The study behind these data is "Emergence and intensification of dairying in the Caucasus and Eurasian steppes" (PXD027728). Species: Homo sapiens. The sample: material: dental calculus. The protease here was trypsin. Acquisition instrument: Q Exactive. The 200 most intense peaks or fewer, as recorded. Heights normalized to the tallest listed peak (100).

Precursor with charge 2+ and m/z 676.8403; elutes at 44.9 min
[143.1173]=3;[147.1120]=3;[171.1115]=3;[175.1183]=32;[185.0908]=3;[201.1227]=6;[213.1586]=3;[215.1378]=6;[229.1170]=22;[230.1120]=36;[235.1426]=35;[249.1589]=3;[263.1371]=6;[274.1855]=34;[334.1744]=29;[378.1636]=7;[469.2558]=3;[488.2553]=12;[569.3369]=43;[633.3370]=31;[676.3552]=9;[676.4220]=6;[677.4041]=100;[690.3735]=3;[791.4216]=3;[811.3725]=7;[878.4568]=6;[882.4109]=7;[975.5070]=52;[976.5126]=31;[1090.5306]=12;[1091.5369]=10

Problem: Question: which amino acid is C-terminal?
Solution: R = arginine.

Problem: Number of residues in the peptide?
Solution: Residue count: 12.

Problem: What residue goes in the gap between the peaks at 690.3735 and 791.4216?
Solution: The observed gap, 101.0481, agrees with the residue mass of threonine (T), 101.0477.

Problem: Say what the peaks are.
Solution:
y1 +R: 175.12
y2 +V: 274.19
y6: 690.37
y7 +T: 791.42
y8 +S: 878.46
y9 +P: 975.51
y9++: 488.26
y10 +D: 1090.53
b2 +VY: 263.14
b3 +D: 378.16
a2: 235.14
internal-PS: 185.09
internal-LN(deam)-CO: 201.12
internal-TL: 215.14
internal-LN(deam): 229.12
y9 isotope: 976.51
y10 isotope: 1091.54

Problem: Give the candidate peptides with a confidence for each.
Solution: VYDPSTSTLN(deam)VR
Reliability: confident
Runners-up: -

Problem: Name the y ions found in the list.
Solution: y1, y2, y6, y7, y8, y9 and y10.

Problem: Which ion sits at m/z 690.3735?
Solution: m/z 690.3735 = y6; the last 6 residues (STLNVR), charge 1+.